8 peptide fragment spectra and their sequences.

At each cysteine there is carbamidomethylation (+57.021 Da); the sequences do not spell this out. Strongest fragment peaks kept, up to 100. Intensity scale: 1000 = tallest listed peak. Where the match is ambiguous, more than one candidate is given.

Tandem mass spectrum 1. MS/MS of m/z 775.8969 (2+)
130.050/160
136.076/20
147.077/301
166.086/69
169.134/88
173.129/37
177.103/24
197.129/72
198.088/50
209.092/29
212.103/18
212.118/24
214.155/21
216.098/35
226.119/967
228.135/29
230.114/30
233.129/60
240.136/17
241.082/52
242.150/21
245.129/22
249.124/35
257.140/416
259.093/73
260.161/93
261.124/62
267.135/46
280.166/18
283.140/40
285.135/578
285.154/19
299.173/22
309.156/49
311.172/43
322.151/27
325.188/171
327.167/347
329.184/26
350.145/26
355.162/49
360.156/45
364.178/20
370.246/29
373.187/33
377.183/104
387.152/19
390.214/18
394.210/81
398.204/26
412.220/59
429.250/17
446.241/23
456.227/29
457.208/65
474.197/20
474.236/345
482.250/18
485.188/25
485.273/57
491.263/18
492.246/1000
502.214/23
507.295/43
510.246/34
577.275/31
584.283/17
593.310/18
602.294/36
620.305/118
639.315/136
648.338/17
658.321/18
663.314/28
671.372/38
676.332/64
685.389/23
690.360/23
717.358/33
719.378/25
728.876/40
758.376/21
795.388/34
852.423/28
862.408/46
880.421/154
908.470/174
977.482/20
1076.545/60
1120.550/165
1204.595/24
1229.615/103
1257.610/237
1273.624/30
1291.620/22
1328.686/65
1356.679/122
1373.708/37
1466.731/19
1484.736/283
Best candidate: GFKGTEPYPVQSIQ - high, 99%
Chemical formula: C71H107N17O22
From protein: Probable phosphomannomutase (F52B11.2, Q9XUE6)
Protein positions: 81-94
Specificity: one end was not made by the enzyme
Order not fixed by the main ion series: G1-G4
Peak assignments: b(5)-17 at 474.236, y(1) at 147.077, y(1)-17 at 130.050, b(8) at 880.421, b(6) at 620.305, y(2) at 260.161, y(12)-18 at 1328.686, b(10) at 1076.545, b(8)-18 at 862.408, y(6) at 671.372, b(6)-18 at 602.294, b(7) at 717.358, b(4)-17 at 373.187, b(12)-18 at 1273.624, a(8) at 852.423, y(3)-18 at 329.184, b(11) at 1204.595, a(2) at 177.103, y(2)-18 at 242.150, Imm-Y at 136.076, b(9) at 977.482, b(5) at 491.263, b(4) at 390.214

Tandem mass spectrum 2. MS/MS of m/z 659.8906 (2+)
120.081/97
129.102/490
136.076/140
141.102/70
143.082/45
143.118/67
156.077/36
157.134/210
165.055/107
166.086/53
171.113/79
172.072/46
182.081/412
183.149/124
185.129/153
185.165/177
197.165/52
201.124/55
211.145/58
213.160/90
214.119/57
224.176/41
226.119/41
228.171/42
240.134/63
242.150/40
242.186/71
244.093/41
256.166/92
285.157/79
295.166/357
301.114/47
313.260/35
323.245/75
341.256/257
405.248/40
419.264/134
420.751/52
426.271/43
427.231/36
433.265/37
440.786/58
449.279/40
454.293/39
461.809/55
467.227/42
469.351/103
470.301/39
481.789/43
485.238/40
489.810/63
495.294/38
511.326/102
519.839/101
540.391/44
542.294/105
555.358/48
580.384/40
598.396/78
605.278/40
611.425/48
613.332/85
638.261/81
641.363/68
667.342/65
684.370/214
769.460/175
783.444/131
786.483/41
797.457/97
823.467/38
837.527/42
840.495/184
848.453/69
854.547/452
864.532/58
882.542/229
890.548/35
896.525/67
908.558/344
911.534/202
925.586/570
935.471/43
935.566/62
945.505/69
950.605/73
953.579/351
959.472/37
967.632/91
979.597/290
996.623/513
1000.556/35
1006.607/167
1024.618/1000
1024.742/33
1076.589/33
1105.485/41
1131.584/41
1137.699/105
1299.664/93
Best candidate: KLVKENGIAALY - high, 99%
Chemical formula: C61H103N15O17
From protein: Mitochondrial glutamate carrier 1 (slc-25a18.1, Q93540)
Protein positions: 164-175
Specificity: one end was not made by the enzyme
Order not fixed by the main ion series: K1-L2, N6-G7
Peak assignments: b(10) at 1024.618, a(9) at 925.586, a(10) at 996.623, a(8) at 854.547, y(1) at 182.081, y(2) at 295.166, b(9) at 953.579, b(3) at 341.256, b(8) at 882.542, b(7) at 769.460, b(10)-18 at 1006.607, Imm-Y at 136.076, b(11) at 1137.699, b(4) at 469.351, int(IAA) at 256.166, int(NGI) at 285.157, b(5) at 598.396, b(3)-18 at 323.245, b(2) at 242.186, b(9)-18 at 935.566, b(8)-18 at 864.532, int(ENG) at 301.114, b(2)-18 at 224.176, b(5)-18 at 580.384, int(GIA) at 242.150, int(LVKE) at 470.301, b(8)-17^2 at 433.265, a(3) at 313.260

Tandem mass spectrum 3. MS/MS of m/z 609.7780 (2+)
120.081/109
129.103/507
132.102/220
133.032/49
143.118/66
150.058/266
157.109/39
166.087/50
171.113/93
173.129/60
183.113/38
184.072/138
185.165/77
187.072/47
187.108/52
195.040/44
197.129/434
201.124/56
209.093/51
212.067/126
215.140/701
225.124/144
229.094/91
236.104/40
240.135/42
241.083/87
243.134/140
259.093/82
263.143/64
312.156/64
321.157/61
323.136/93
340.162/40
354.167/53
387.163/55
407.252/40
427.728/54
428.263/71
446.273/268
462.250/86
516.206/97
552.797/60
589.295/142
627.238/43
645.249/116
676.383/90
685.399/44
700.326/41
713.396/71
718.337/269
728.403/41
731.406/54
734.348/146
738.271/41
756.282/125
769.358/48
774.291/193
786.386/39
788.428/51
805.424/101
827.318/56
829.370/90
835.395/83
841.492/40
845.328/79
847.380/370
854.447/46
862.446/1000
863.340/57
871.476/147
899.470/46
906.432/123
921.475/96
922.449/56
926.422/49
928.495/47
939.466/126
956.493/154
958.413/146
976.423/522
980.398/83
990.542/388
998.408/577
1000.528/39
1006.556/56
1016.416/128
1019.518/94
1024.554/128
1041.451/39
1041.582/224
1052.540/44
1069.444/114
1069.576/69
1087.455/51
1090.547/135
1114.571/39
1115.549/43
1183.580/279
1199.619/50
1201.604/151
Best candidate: ELEEERDDAL - high, 99%
Chemical formula: C49H79N13O23
From protein: Malate dehydrogenase, cytoplasmic (mdh-1, Q9UAV5)
Protein positions: 319-328
Specificity: one end was not made by the enzyme
Order not fixed by the main ion series: E1-L2, R6-D8
Peak assignments: a(2) at 215.140, b(8)-18 at 998.408, y(8) at 976.423, y(7) at 847.380, y(6) at 718.337, y(1) at 132.102, y(8)-18 at 958.413, b(2)-18 at 225.124, y(5) at 589.295, b(2) at 243.134, b(8) at 1016.416, b(9)-18 at 1069.444, int(ERDD) at 516.206, y(7)-18 at 829.370, int(RDD) at 387.163, b(3)-18 at 354.167, b(9) at 1087.455, y(6)-18 at 700.326

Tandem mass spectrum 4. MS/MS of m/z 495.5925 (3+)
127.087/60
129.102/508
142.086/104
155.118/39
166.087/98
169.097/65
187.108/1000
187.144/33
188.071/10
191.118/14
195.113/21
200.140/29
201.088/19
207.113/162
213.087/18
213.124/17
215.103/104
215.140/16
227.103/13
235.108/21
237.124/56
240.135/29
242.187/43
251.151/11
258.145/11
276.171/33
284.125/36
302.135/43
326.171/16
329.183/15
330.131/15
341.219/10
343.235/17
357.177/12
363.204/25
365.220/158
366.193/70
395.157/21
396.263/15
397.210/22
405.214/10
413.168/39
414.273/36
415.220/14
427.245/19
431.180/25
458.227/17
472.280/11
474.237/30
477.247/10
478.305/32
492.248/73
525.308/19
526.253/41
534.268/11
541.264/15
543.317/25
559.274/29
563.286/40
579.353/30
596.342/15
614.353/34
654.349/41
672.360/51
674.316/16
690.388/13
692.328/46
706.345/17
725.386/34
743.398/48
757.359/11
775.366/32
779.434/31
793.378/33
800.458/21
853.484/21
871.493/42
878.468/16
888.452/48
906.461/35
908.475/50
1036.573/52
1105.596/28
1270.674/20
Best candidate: DVSFKEAETIKAF - high, 99%
Chemical formula: C68H105N15O22
From protein: Large ribosomal subunit protein uL10 (rplp-0, Q93572)
Protein positions: 256-268
Specificity: one end was not made by the enzyme
Order not fixed by the main ion series: D1-V2, A7-E8
Peak assignments: a(2) at 187.108, int(SF-28) at 207.113, y(3) at 365.220, b(2) at 215.103, y(1) at 166.087, int(SFKE) at 492.248, y(2) at 237.124, y(9) at 1036.573, y(8) at 908.475, b(3) at 302.135, int(IK) at 242.187, b(3)-18 at 284.125, int(TIKA) at 414.273, int(FK) at 276.171, int(TI-28) at 187.144, y(4) at 478.305, y(7) at 779.434, y(5) at 579.353, int(KA) at 200.140, int(KE-18) at 240.135, int(SFK) at 363.204, int(EAET) at 431.180, int(SF) at 235.108, y(11) at 1270.674, int(EA) at 201.088, int(KEAE) at 458.227, b(6) at 706.345, int(TIK) at 343.235, int(TI) at 215.140, int(EAE) at 330.131, int(KEA) at 329.183, int(AETI) at 415.220, y(6)-18 at 690.388, int(KE) at 258.145, int(ETIK) at 472.280, int(FKE) at 405.214

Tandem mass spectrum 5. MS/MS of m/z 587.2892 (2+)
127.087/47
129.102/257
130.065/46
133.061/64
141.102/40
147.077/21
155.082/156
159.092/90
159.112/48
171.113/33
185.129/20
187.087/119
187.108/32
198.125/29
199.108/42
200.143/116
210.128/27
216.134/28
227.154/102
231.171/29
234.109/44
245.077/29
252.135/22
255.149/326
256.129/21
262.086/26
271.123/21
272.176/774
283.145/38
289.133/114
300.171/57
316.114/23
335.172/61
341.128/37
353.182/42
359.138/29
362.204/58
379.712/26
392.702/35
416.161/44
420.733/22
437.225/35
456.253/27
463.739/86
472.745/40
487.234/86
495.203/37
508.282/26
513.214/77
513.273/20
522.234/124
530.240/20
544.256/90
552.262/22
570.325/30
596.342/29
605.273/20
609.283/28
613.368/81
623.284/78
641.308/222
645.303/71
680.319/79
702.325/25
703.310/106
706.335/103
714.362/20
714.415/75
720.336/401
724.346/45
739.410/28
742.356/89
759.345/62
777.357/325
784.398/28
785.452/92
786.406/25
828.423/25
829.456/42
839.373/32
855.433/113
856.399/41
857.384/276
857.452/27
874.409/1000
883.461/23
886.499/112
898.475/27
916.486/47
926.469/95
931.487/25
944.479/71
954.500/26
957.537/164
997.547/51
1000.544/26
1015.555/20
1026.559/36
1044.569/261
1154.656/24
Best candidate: WIPGPTCKTN - high, 99%
Chemical formula: C52H80N14O15S
From protein: Aspartic protease 6 (asp-6, O01530)
Protein positions: 96-105
Specificity: one end was not made by the enzyme
Order not fixed by the main ion series: W1-I2
Peak assignments: y(8) at 874.409, a(2) at 272.176, y(6) at 720.336, y(7) at 777.357, y(8)-17 at 857.384, int(PGPTCK) at 641.308, int(PG) at 155.082, y(4) at 522.234, int(CK) at 289.133, y(6)-17 at 703.310, Imm-W at 159.092, int(PTCK) at 487.234, y(5) at 623.284, int(PGPTC) at 513.214, y(1) at 133.061, y(7)-18 at 759.345, y(3) at 362.204, b(2) at 300.171, int(PG-28) at 127.087, int(GPTC) at 416.161, y(2) at 234.109, int(PT) at 199.108, int(PGPT) at 353.182, y(8)-18 at 856.399, int(PTC-18) at 341.128, int(PT-28) at 171.113, int(PTC) at 359.138, int(TC) at 262.086, y(6)-18 at 702.325, int(PGP) at 252.135, int(GPT) at 256.129, y(5)-18 at 605.273

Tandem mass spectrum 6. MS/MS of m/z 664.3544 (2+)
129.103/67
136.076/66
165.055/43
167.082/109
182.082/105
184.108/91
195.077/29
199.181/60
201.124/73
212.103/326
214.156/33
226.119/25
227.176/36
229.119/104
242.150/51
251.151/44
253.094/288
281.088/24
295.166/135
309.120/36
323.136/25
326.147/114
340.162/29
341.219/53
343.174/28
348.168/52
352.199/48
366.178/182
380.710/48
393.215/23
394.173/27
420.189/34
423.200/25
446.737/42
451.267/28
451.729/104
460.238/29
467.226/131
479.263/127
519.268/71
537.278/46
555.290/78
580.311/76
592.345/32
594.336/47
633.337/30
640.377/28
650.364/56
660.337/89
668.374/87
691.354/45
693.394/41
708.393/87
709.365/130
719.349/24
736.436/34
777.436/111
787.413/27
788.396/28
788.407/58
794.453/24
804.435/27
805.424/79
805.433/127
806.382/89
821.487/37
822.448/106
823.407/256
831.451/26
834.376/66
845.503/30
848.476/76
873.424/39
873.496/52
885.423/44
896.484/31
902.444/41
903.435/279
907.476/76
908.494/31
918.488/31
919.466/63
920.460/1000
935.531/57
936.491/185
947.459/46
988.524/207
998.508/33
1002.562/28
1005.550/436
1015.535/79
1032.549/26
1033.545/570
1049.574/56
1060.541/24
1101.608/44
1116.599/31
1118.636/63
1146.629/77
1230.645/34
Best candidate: PNNKTIHDLLY - high, 99%
Chemical formula: C60H94N16O18
From protein: Large ribosomal subunit protein uL30 (rpl-7, O01802)
Protein positions: 141-151
Order not fixed by the main ion series: K4-T5
Peak assignments: b(8) at 920.460, b(9) at 1033.545, a(9) at 1005.550, b(2) at 212.103, int(HD) at 253.094, b(8)-17 at 903.435, int(IHD) at 366.178, y(2) at 295.166, int(TIHD) at 467.226, b(7) at 805.433, int(IHDL) at 479.263, b(3) at 326.147, a(7) at 777.436, y(1) at 182.082, b(8)-18^2 at 451.729, int(DL) at 229.119, a(2) at 184.108, y(5) at 660.337, b(6) at 668.374, b(9)-18 at 1015.535, b(5) at 555.290, b(10) at 1146.629, int(DL-28) at 201.124, Imm-Y at 136.076, a(10) at 1118.636, int(LL-28) at 199.181, b(7)-17 at 788.407, b(6)-18 at 650.364, int(TIH) at 352.199, b(5)-18 at 537.278, int(IH) at 251.151, b(8)-18 at 902.444, int(LL) at 227.176, b(3)-17 at 309.120, y(10) at 1230.645, y(9) at 1116.599, b(2)-17 at 195.077, a(6) at 640.377, y(8) at 1002.562

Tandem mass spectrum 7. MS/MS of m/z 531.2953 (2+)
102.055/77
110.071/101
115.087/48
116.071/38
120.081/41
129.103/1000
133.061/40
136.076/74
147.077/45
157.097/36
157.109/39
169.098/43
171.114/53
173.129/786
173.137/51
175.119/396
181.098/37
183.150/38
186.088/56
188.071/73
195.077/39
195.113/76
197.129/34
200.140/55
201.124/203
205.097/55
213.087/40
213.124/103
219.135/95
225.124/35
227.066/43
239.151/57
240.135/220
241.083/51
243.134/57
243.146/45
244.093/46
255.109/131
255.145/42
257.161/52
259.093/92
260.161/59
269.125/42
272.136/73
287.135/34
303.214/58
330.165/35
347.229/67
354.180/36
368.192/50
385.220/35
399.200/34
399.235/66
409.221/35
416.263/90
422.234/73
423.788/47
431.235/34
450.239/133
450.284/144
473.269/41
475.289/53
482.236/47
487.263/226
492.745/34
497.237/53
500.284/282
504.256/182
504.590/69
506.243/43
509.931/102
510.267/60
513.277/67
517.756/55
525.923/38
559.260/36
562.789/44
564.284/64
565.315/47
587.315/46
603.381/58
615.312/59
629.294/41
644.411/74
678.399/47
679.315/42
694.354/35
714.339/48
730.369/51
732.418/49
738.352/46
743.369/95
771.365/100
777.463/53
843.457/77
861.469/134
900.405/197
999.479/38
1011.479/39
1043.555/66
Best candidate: SLEEKQKSL - fairly high, 90%
Chemical formula: C45H80N12O17
From protein: Brix domain-containing protein ZK795.3 (ZK795.3, O62518)
Protein positions: 17-25
Specificity: one end was not made by the enzyme
Order not fixed by the main ion series: S1-L2, S8-L9
Peak assignments: a(2) at 173.129, b(2) at 201.124, y(7) at 861.469, y(2) at 219.135, Imm-E at 102.055, b(7) at 843.457, b(7)^2 at 422.234, y(3) at 347.229, y(5) at 603.381, y(4) at 475.289, y(6) at 732.418, b(3) at 330.165, y(7)^2 at 431.235

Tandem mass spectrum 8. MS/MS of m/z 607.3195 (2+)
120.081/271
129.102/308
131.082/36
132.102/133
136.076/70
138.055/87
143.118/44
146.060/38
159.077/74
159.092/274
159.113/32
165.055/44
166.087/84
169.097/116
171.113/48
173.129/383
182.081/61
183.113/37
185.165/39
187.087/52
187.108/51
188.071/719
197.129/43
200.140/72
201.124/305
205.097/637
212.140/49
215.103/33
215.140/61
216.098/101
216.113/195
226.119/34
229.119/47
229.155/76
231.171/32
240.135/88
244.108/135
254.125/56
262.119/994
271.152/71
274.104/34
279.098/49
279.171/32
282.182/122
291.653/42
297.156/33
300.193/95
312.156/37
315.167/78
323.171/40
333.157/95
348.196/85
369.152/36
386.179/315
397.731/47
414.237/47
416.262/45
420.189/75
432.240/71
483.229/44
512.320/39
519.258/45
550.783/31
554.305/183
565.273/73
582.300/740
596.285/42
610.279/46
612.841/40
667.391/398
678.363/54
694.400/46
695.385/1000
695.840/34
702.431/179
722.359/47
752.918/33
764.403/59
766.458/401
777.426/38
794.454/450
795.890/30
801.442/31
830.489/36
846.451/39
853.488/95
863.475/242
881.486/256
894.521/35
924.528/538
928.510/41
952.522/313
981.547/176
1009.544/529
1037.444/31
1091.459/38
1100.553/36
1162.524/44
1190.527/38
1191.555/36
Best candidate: NRDPVIVSAGW - high, 99%
Chemical formula: C54H84N16O16
From protein: Small ribosomal subunit protein RACK1 (rack-1, Q21215)
Protein positions: 166-176
Specificity: one end was not made by the enzyme
Order not fixed by the main ion series: N1-R2
Peak assignments: b(6) at 695.385, y(2) at 262.119, b(5) at 582.300, y(1) at 205.097, a(9) at 924.528, b(10) at 1009.544, b(7) at 794.454, a(7) at 766.458, a(6) at 667.391, b(3) at 386.179, b(9) at 952.522, Imm-W at 159.092, b(8) at 881.486, b(8)-18 at 863.475, a(5) at 554.305, a(10) at 981.547, y(2)-18 at 244.108, int(IVS-18) at 282.182, int(VS-18) at 169.097, int(SAG) at 216.098, a(8) at 853.488, int(IVS) at 300.193, y(3) at 333.157, b(6)^2 at 348.196, int(VSAG) at 315.167, y(4) at 420.189, int(SA) at 159.077, b(5)-17 at 565.273, b(8)-18^2 at 432.240, b(2) at 271.152, b(2)-17 at 254.125, b(6)-17 at 678.363, y(1)-18 at 187.087, int(VS) at 187.108, b(7)^2 at 397.731, y(5) at 519.258, b(4) at 483.229, int(PV) at 197.129, b(5)^2 at 291.653, b(7)-17 at 777.426, int(DPV) at 312.156, int(SA-28) at 131.082, b(3)-17 at 369.152, int(VS-28) at 159.113

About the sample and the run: The sample is from Caenorhabditis elegans. Proteolysis: chymotrypsin.